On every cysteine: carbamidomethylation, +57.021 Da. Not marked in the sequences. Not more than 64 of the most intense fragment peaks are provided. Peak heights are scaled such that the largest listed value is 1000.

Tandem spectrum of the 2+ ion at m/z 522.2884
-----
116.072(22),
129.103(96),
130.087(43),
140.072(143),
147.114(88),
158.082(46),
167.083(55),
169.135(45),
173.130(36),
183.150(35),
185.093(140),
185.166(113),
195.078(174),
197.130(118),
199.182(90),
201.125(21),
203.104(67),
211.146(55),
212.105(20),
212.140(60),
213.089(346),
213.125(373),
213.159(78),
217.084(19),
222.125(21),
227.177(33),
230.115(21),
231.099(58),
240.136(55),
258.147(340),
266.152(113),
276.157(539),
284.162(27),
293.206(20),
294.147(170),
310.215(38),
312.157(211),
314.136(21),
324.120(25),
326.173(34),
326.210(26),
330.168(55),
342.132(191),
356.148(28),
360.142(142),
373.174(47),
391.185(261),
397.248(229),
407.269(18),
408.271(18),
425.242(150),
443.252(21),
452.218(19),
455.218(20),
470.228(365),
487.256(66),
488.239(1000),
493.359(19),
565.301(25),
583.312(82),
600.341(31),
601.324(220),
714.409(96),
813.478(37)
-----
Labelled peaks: {"y1-H2O": 129.103, "y1-NH3": 130.087, "y1": 147.114, "int(TV-CO)": 173.130, "int(IP-CO)": 183.150, "int(II-CO)": 199.182, "int(TV)": 201.125, "a2": 203.104, "int(IP)": 211.146, "b2-H2O": 213.089, "int(II)": 227.177, "b2": 231.099, "y2-H2O": 258.147, "y2": 276.157, "b3-H2O": 312.157, "int(PN[+0.9840]E-H2O)": 324.120, "int(IPN[+0.9840])": 326.173, "b3": 330.168, "int(PN[+0.9840]E)": 342.132, "y3-H2O": 373.174, "y3": 391.185, "b4-H2O": 425.242, "b4": 443.252, "int(IPN[+0.9840]E)": 455.218, "y4-H2O": 470.228, "y4": 488.239, "y5-H2O": 583.312, "y5": 601.324, "y6": 714.409, "y7": 813.478}
Best match: ETVIIPN[+0.9840]EK
Certainty: confident
Modified residues: deamidation on N7
Theoretical neutral mass: 1042.5546 Da
Mass error: +7.3 ppm
Explained intensity: 65%
Backbone bonds with an ion: 7 of 8
Protein: Mimecan (OGN, P20774)
Residues: 61-69
Species: Homo sapiens
Observed mass: 1042.562 Da
Stretches of unproven order: E1-T2

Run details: Sampled organism(s): Homo sapiens. Protease for the digest: trypsin. Fragmentation was carried out by HCD.